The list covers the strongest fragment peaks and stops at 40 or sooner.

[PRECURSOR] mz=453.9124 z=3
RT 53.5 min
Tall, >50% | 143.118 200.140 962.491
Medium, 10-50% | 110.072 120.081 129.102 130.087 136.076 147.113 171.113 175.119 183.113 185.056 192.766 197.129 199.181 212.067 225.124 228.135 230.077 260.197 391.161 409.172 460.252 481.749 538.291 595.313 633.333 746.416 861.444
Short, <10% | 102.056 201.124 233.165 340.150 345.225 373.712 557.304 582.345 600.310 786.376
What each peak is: 102.056 immonium E, 129.102 y1-H2O, 130.087 y1-NH3, 143.118 a2, 147.113 y1, 171.113 b2, 183.113 internal-LS-H2O, 200.140 internal-NI-CO, 201.124 internal-LS, 228.135 internal-NI, 373.712 y6^2, 481.749 y8^2, 538.291 y9^2, 595.313 y10^2, 633.333 y5, 746.416 y6, 861.444 y7, 962.491 y8
Ranking: {"AVNITDLSENRK": 0.99}
Modified residues: none
Error: -0.0 ppm
Intensity explained: 59%
Order taken from the database: A1-V2, S8-R11

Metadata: The sample derives from Homo sapiens. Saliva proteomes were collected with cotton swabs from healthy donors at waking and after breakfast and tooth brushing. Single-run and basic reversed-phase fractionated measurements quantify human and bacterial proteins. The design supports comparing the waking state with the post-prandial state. Conditions of this sample: material: saliva; clinical group: healthy; fraction: 4. Fragmentation: HCD.